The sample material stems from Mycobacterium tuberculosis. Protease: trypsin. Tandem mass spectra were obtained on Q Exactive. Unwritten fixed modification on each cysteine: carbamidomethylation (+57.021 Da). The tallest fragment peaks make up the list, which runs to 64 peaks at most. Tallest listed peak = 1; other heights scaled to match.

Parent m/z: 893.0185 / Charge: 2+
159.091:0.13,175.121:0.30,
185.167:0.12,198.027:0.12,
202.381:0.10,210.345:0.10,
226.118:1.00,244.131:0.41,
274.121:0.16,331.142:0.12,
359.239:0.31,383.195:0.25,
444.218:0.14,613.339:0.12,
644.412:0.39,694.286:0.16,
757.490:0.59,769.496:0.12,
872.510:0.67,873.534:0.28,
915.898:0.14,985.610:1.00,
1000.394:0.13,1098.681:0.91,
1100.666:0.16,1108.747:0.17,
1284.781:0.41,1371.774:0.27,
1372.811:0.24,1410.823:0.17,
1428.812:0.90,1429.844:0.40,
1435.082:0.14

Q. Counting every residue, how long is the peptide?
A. The peptide is 17 residues long.

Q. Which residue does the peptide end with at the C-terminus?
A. Arginine, written R.

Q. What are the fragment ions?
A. y1 +R 175.121; y3 +AL 359.239; y6 +TAI 644.412; y7 +L 757.490; y8 +D 872.510; y9 +L 985.610; y10 +L 1098.681; y11 +W 1284.781; y12 +S 1371.774; y13 +G 1428.812; b3 +GSV 244.131; y13-H2O 1410.823; b3-H2O 226.118; internal GSW 331.142; Imm-W 159.091

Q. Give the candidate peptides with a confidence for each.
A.
1) GSVIGSWLLDLTAIALR, 99%

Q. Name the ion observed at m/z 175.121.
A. For m/z 175.121, the assignment is y1: the last residue (R), charge 1+.

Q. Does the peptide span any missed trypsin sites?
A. Missed sites: 0.

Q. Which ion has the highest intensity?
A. The peak at m/z 226.118 belongs to b3-H2O, i.e. the first 3 residues (GSV), charge 1+ after loss of water.